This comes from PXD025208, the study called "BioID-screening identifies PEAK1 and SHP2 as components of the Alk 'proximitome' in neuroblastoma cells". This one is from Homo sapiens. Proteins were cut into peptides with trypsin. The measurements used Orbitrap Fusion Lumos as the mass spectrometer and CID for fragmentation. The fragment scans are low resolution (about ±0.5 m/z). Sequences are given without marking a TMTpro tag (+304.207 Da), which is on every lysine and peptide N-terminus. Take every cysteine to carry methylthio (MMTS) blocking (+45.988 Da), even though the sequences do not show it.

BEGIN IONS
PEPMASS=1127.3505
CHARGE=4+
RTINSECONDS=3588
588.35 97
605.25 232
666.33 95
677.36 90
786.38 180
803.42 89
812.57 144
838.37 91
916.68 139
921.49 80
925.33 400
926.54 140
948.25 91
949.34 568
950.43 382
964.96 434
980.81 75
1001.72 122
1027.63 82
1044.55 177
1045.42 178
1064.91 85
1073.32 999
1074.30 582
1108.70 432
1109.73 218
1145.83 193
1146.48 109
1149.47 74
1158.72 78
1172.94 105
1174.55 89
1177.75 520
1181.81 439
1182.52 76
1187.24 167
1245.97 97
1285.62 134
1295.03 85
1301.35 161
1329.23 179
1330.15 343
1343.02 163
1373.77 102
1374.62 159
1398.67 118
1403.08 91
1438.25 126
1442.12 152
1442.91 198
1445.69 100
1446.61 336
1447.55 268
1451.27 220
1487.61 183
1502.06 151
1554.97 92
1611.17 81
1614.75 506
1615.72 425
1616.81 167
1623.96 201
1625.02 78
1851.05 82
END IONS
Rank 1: GQDSEQPQAQ(+0.98)LQPEAQLHAPAQPQPQLQLQLQSHK
P(correct): 0.35
Close rivals: GQDSEQPQAQLQPEAQLHAPAQPQPQLQLQLQSHK as its M+1 isotope, 0.30; GQDSEQ(+0.98)PQAQLQPEAQLHAPAQPQPQLQLQLQSHK, 0.10; GQDSEQPQ(+0.98)AQLQPEAQLHAPAQPQPQLQLQLQSHK, 0.05; other, 0.20
Protein match: Bromodomain adjacent to zinc finger domain protein 2A (BAZ2A, Q9UIF9) | Protein's organism: Homo sapiens | Measured neutral mass: 4505.373 Da
Ion assignments under the best match:
m/z 588.35: y(2)
m/z 803.42: y(4)
m/z 1044.55: y(6)
m/z 1285.62: y(8)
m/z 1398.67: y(9)
m/z 1623.96: y(11)
m/z 812.57: y(11)^2
m/z 1073.32: y(16)^2
m/z 1108.70: y(17)^2
m/z 1446.61: y(23)^2
m/z 964.96: y(23)^3
m/z 1301.35: y(32)^3
m/z 605.25: b(3)
m/z 949.34: b(6)
m/z 1174.55: b(8)
m/z 1374.62: b(10)
m/z 1487.61: b(11)
m/z 1181.81: b(19)^2
m/z 1330.15: b(22)^2
m/z 1442.12: b(24)^2
m/z 1554.97: b(26)^2
m/z 1611.17: b(27)^2
m/z 786.38: y(4)-NH3
m/z 921.49: b(14)^2 or a(6)
m/z 1146.48: a(8) or b(18)^2
m/z 950.43: b(6)+i
m/z 1625.02: y(11)+i